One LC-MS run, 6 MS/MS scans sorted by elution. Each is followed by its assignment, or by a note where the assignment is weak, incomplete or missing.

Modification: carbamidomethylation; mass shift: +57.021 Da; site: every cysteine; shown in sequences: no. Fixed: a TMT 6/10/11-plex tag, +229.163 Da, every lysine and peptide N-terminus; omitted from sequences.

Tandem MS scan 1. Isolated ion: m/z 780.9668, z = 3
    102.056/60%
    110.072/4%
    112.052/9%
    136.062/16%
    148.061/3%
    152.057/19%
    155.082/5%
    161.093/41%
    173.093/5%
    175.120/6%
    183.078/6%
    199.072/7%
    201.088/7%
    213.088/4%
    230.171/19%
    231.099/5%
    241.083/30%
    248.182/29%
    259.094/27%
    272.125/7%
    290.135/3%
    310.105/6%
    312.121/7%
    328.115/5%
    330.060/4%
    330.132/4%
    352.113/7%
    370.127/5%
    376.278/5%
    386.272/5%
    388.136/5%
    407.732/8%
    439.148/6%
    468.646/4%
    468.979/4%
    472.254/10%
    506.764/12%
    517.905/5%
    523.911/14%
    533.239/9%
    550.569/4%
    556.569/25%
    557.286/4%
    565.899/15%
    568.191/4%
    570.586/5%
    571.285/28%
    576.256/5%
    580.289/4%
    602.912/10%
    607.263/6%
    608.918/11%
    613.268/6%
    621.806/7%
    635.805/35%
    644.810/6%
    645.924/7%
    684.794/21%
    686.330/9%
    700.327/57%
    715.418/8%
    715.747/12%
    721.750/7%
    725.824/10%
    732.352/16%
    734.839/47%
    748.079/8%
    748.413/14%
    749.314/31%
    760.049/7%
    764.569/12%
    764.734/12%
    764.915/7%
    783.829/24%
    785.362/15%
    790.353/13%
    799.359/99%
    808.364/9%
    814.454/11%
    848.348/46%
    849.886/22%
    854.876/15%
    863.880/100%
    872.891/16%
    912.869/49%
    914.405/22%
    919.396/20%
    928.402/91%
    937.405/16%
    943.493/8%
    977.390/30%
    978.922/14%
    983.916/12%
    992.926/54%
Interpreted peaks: immonium E 102.056; immonium H 110.072; y2 161.093; whole tag 230.171; y3-18 272.125; y3 290.135; int EEA-18 312.121; int EEA 330.132; int EEE-18 370.127; b1 386.272; int EEE 388.136; b4(2+) 407.732; b5(2+) 472.254; b6-98(2+) 506.764; b7-98(2+) 571.285; b8-98(2+) 635.805; b8(2+) 684.794; b9-98(2+) 700.327; b9(2+) 749.314; b10-98(2+) 783.829; b4 814.454; b11-98(2+) 848.348; b12-98(2+) 912.869; b5 943.493; b13-98(2+) 977.390
Peptide: RQYHES[Phospho]EEES[Phospho]EEEEAA (firm, 98%)

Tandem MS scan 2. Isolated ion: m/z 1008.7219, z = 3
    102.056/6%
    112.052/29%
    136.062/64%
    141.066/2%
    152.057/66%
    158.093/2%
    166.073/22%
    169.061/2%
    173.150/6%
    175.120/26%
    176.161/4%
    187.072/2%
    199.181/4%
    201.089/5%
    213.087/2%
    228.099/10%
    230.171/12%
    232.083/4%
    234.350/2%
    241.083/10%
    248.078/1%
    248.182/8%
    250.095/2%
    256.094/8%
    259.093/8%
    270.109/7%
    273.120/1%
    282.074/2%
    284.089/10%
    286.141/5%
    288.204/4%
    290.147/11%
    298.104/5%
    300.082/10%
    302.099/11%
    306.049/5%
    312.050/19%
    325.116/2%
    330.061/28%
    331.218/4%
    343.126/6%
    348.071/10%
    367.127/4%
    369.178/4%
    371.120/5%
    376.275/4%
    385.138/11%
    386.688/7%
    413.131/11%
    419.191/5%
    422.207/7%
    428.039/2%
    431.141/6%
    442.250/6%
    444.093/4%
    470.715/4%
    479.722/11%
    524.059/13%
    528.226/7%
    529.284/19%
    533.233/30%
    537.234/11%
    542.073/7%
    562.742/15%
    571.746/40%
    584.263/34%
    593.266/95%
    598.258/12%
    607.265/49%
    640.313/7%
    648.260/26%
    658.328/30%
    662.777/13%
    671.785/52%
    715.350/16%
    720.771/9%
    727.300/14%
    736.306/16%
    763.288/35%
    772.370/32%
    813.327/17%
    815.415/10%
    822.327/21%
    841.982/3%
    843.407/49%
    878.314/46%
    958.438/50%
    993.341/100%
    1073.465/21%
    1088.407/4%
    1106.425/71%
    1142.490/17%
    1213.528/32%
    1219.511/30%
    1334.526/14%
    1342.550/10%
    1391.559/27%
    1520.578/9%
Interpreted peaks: immonium E 102.056; y1-17 158.093; y1 175.120; whole tag 230.171; y2-17 273.120; int GDL 286.141; y2 290.147; int ADD 302.099; y3 419.191; int EEGD 431.141; b2-64 442.250; y4 533.233; y5 648.260; y6 763.288; y7 878.314; y8 993.341; y9-18 1088.407; y9 1106.425; y10 1219.511; y11 1334.526; y12 1391.559
Peptide: M[Oxidation]ES[Phospho]EGGADDSAEEGDLLDDDDNEDR (good, 85%); else M[Oxidation]ESEGGADDS[Phospho]AEEGDLLDDDDNEDR (speculative, 5%)
Too few site-determining ions to place the modification firmly.

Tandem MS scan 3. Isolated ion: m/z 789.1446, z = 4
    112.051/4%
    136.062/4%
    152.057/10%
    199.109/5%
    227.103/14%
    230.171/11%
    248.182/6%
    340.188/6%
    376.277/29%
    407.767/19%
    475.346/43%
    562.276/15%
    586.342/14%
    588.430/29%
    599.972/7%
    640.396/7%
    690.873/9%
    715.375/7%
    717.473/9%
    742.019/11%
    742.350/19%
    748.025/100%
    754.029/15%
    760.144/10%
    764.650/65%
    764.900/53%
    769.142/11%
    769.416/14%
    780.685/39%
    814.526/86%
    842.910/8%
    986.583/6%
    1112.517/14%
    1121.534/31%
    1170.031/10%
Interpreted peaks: int PE-28 199.109; int PE 227.103; whole tag 230.171; int PEI 340.188; y1 376.277; y5(2+) 407.767; y2 475.346; b4 586.342; y3 588.430; y4 717.473; precursor-98(4+) 764.650; precursor-98(4+) isotope 764.900; b20(3+) 780.685; y5 814.526; b14-98(2+) 842.910; y7 986.583; b20-98(2+) 1121.534
Peptide: LGADES[Phospho]EEEGRRGSLSNAGDPEIVK (fair, 70%); else LGADESEEEGRRGS[Phospho]LSNAGDPEIVK (speculative, 15%)
Too few site-determining ions to place the modification firmly.

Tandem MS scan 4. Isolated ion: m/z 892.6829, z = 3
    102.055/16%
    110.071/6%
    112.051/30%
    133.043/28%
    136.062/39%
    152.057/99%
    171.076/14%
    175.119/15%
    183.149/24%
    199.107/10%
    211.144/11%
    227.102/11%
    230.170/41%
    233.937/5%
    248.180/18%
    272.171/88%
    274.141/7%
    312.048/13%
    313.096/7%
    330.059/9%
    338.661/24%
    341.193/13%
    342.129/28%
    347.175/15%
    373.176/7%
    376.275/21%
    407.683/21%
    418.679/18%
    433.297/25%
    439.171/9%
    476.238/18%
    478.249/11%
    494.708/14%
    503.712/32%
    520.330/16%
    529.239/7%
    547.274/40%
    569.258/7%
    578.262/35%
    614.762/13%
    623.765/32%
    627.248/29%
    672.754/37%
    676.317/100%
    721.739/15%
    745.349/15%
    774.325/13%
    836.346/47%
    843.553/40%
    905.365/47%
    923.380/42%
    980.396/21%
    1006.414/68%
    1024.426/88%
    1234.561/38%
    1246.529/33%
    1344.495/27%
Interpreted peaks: immonium E 102.055; immonium H 110.071; immonium C(cam) 133.043; y1 175.119; int PL-28 183.149; int TP 199.107; int PL 211.144; int PE 227.102; whole tag 230.170; y2 272.171; y3-98 341.193; int PED 342.129; y3 439.171; b2 476.238; y4-98 478.249; b3 547.274; y11-98(2+) 672.754; b4 676.317; y11(2+) 721.739; y6 774.325; b5 836.346; b6-18 905.365; b6 923.380; b7-18 1006.414; b7 1024.426; b9 1234.561; y11-98 1344.495
Peptide: DMAECSTPLPEDCS[Phospho]PTHS[Phospho]PR (good, 95%)

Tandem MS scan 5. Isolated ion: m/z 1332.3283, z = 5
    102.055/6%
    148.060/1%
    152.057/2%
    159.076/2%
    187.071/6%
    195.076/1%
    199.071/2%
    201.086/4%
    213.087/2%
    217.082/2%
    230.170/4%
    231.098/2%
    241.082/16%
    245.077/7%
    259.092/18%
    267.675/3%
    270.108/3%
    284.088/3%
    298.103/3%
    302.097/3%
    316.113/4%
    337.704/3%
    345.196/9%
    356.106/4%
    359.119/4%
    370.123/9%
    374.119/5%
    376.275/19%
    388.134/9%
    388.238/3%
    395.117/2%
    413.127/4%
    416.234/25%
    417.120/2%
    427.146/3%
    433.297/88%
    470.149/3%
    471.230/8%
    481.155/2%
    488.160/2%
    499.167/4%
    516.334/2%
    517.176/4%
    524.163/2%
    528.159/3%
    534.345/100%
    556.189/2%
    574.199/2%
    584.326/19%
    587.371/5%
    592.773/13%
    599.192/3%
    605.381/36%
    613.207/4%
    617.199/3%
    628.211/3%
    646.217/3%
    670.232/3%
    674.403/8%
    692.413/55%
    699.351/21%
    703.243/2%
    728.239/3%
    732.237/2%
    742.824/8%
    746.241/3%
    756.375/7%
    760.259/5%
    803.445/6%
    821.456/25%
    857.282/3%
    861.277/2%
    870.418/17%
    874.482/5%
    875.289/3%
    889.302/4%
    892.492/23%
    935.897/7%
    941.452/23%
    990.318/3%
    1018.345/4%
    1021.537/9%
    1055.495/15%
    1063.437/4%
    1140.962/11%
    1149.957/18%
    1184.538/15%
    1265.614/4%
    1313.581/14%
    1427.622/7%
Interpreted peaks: none made
Peptide: no confident match

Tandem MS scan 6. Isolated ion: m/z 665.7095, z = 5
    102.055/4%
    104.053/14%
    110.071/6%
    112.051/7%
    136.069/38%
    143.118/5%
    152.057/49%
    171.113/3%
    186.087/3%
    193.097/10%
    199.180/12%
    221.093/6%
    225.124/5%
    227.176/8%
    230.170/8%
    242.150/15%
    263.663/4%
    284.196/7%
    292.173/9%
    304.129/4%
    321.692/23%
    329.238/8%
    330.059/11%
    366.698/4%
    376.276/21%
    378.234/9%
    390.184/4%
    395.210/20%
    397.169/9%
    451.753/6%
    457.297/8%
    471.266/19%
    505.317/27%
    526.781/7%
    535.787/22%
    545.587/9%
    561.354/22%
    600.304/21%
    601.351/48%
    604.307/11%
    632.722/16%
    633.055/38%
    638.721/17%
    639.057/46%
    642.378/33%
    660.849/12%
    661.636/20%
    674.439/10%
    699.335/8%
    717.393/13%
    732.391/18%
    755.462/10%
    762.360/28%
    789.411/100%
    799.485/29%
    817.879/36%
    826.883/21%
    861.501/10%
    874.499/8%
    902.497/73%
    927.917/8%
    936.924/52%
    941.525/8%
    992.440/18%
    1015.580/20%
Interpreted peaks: immonium E 102.055; immonium M 104.053; immonium H 110.071; int GL-28 143.118; int GL 171.113; int QG 186.087; int GY-28 193.097; int LI-28 199.180; int GY 221.093; int LI 227.176; whole tag 230.170; int LQ 242.150; int GLI 284.196; y3(2+) 321.692; b1 329.238; y1 376.276; y4(2+) 378.234; b2 457.297; y6(2+) 471.266; y2 505.317; y7-18(2+) 526.781; y7(2+) 535.787; y8(2+) 600.304; b4 601.351; y3 642.378; y10-98(2+) 699.335; b5 732.391; y4 755.462; b6 789.411; a7 874.499; b7 902.497; y6 941.525; b8 1015.580
Peptide: VQSGMGLILQGYES[Phospho]GS[Phospho]EEEGEIHEK (fair, 65%); else VQSGMGLILQGY[Phospho]ESGS[Phospho]EEEGEIHEK (speculative, 25%); else VQSGMGLILQGY[Phospho]ES[Phospho]GSEEEGEIHEK (speculative, 10%)
Too few site-determining ions to place the modification firmly.

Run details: Derived from Homo sapiens. The study compares two structurally related multi-kinase inhibitors, foretinib and cabozantinib, in lung cancer cells to explain their different anticancer activity. This dataset holds IMAC phosphoproteomics of H1155 cells treated with either drug or DMSO in duplicate, with all six samples combined in one TMT 6-plex pool and split into fractions. Sample details: strain: NCI-H1155; material: cells; health: lung cancer cell line; dose: 1 µM; time: 3 h; extract: IMAC phosphopeptide enrichment; tmt channels: DMSO vehicle, foretinib, cabozantinib (duplicates each). Peptides were produced with trypsin as the protease. The instrument in this experiment was Q Exactive.